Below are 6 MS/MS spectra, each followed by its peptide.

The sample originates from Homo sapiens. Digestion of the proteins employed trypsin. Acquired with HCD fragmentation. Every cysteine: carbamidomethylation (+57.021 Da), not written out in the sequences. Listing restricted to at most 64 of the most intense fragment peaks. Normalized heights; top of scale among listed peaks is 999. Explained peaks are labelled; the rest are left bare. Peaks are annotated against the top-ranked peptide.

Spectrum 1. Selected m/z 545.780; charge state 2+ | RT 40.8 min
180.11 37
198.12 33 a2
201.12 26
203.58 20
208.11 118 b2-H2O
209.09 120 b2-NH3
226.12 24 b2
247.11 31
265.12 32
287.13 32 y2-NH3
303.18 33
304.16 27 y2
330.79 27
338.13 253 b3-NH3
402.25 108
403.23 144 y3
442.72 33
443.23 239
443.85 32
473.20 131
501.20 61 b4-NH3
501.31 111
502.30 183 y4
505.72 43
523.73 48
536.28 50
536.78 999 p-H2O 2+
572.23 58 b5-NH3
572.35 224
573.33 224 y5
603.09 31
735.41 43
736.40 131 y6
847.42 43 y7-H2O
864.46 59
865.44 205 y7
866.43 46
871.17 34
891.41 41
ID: QPEYAVVQ[+0.9840]R
Estimated probability: 98%
Also possible: nothing close
Mods: deamidation on Q8
Explained intensity: 64%
Bonds covered: 6 of 8
Protein: Neuronal cell adhesion molecule (NRCAM, Q92823)
Organism: Homo sapiens

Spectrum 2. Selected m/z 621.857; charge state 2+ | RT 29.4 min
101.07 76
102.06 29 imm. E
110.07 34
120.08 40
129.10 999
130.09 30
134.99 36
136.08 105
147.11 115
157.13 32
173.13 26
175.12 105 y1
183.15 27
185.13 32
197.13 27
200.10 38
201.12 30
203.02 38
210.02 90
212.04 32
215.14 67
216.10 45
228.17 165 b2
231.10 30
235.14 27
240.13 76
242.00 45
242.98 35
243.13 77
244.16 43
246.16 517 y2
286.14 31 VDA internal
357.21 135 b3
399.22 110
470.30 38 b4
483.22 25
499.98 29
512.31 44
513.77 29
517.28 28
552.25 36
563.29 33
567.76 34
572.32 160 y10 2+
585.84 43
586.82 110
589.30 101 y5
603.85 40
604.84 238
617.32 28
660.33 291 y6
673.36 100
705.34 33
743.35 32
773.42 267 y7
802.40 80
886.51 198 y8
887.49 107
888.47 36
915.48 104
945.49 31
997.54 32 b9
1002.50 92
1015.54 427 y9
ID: VKELLAEVDAR
Estimated probability: 99%
Also possible: nothing close
Mods: none
Explained intensity: 40%
Bonds covered: 8 of 10
Protein: SH2 domain-containing protein 3C (SH2D3C, Q8N5H7)
Organism: Homo sapiens

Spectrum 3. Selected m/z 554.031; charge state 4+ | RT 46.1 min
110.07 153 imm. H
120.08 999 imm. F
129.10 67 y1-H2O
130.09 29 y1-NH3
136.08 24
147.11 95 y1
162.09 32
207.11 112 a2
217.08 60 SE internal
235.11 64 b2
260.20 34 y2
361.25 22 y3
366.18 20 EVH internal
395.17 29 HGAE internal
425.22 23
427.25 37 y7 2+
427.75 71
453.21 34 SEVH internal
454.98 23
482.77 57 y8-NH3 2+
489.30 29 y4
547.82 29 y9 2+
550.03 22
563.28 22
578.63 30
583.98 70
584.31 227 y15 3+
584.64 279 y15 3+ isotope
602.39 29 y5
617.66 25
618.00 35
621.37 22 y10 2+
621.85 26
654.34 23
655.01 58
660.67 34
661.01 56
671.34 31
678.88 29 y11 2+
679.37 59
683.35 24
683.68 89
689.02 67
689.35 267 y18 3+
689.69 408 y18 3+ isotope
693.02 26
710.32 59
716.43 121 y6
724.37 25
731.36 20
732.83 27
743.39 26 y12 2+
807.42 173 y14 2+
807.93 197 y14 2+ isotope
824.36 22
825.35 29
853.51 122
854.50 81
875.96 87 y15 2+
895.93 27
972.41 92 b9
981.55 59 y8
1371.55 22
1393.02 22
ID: FSEVHGAEN[+0.9840]FIQHNLQTLK
Estimated probability: 99%
Also possible: nothing close
Mods: deamidation on N9
Explained intensity: 75%
Bonds covered: 16 of 18
Protein: Lysophosphatidic acid receptor 6 (LPAR6, P43657)
Organism: Homo sapiens

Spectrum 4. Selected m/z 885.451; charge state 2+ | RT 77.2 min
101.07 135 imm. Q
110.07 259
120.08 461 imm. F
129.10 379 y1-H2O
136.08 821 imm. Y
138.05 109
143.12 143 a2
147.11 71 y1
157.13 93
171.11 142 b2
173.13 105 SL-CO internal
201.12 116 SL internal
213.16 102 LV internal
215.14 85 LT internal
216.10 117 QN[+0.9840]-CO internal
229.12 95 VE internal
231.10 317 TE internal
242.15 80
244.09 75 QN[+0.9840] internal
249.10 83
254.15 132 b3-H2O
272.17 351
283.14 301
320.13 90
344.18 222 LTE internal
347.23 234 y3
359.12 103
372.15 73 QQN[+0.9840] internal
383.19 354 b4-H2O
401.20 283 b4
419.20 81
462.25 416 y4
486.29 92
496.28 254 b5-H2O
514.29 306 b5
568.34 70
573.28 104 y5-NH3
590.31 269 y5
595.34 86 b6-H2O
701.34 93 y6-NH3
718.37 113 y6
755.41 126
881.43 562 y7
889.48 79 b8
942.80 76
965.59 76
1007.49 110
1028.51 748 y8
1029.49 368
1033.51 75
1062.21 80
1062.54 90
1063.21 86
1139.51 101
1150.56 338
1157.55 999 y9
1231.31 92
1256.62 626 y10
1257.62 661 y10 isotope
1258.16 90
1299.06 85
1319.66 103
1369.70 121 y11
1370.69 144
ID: GLTELVEFYQQN[+0.9840]SLK
Estimated probability: 98%
Also possible: nothing close
Mods: deamidation on N12
Explained intensity: 73%
Bonds covered: 11 of 14
Protein: Proto-oncogene vav (VAV1, P15498)
Organism: Homo sapiens

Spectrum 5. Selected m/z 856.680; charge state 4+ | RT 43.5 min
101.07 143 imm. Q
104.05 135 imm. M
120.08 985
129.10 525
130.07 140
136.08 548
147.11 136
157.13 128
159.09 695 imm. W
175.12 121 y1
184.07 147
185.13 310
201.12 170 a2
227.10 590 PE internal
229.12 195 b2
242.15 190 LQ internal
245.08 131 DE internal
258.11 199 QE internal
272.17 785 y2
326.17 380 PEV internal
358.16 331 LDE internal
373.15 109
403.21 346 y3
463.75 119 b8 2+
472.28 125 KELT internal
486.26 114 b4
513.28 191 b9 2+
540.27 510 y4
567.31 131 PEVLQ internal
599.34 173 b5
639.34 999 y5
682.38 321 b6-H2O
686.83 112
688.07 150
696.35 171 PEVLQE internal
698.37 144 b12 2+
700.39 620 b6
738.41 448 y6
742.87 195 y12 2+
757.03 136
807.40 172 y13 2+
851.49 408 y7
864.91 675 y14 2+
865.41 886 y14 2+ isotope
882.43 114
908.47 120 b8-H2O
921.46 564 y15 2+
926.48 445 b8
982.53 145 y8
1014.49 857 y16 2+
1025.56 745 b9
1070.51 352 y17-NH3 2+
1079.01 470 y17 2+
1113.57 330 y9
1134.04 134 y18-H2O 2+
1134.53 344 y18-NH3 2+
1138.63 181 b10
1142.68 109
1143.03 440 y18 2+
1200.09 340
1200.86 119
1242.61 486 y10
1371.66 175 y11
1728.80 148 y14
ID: VEKELTPEVLQEWLDELEEMMLVVHMPR with an M+1 precursor
Estimated probability: 90%
Also possible: nothing close
Mods: none
Explained intensity: 80%
Bonds covered: 24 of 27
Protein: Antithrombin-III (SERPINC1, P01008)
Organism: Homo sapiens

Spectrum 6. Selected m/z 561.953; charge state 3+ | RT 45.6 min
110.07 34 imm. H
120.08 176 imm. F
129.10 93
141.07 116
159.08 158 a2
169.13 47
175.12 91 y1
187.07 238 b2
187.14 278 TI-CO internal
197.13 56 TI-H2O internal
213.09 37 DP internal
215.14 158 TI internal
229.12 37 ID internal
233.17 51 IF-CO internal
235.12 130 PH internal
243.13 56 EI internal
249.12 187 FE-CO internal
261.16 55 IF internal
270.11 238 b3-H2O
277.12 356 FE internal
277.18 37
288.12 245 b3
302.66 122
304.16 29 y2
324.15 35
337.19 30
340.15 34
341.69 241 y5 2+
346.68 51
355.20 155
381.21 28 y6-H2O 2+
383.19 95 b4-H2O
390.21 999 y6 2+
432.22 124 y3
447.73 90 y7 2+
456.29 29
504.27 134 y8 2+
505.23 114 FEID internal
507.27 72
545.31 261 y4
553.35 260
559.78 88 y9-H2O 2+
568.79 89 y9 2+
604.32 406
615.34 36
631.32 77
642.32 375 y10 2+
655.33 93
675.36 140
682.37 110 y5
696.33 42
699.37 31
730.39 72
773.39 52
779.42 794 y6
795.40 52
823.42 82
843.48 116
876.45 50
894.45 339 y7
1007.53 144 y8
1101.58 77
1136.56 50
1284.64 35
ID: GETIFEIDPHLQER
Estimated probability: 99%
Also possible: nothing close
Mods: none
Explained intensity: 73%
Bonds covered: 12 of 13
Protein: Suppressor of fused homolog (SUFU, Q9UMX1)
Organism: Homo sapiens